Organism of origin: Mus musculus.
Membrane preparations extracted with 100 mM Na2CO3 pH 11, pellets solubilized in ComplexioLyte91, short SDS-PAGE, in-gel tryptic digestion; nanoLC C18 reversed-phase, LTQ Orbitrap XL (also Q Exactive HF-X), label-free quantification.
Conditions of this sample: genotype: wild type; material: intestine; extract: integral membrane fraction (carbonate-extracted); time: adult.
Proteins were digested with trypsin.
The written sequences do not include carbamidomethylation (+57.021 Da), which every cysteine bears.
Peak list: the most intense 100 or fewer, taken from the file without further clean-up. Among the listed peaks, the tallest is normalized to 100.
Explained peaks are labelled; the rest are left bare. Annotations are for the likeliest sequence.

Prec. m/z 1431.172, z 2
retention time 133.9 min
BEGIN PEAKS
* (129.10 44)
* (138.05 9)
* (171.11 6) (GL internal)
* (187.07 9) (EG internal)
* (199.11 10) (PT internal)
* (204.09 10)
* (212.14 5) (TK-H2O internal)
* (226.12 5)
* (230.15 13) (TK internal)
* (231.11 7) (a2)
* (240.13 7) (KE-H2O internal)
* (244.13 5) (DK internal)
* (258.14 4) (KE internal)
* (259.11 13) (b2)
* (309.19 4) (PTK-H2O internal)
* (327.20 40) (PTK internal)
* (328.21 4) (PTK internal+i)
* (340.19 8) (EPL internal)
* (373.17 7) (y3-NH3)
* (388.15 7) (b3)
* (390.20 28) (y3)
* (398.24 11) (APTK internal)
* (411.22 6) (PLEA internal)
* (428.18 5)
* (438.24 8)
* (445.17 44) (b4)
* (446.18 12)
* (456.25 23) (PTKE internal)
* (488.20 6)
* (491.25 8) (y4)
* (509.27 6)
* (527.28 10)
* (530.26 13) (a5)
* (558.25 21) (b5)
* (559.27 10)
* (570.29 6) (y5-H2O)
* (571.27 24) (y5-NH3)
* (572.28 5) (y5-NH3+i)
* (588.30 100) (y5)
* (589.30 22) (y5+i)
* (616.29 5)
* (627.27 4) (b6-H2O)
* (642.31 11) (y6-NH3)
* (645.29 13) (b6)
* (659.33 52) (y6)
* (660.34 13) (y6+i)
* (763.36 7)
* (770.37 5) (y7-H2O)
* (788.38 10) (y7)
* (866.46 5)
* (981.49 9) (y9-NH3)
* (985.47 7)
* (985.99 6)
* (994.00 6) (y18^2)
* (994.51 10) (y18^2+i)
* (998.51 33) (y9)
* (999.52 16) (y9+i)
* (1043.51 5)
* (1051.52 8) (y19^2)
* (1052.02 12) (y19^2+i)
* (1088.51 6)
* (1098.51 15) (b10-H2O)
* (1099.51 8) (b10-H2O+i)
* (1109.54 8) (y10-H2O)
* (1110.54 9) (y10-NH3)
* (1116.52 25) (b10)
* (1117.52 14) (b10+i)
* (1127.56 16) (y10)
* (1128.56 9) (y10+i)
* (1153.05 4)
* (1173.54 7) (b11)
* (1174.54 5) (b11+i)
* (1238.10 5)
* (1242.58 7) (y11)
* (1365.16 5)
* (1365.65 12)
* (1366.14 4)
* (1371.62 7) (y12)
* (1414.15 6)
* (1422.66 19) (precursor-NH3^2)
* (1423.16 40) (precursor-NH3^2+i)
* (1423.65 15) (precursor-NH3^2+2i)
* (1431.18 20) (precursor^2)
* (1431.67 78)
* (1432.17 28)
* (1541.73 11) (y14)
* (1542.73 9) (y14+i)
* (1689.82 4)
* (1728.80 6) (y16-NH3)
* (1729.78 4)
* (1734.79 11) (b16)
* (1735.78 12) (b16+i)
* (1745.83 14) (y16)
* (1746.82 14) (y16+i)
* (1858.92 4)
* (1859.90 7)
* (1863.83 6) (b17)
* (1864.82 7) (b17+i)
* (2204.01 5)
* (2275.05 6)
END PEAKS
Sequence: (-17.03)-QFEGLSDDKLGFGLEDEPLEAPTKEN, very strong
Modified residues: cyclisation to pyroglutamate on the N-terminus
Calculated monoisotopic mass: 2860.3291 Da
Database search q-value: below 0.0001
Species: Mus musculus
Residues the ladder does not order: Q1-F2, K9-L10, G13-L14, P18-L19, K24-N26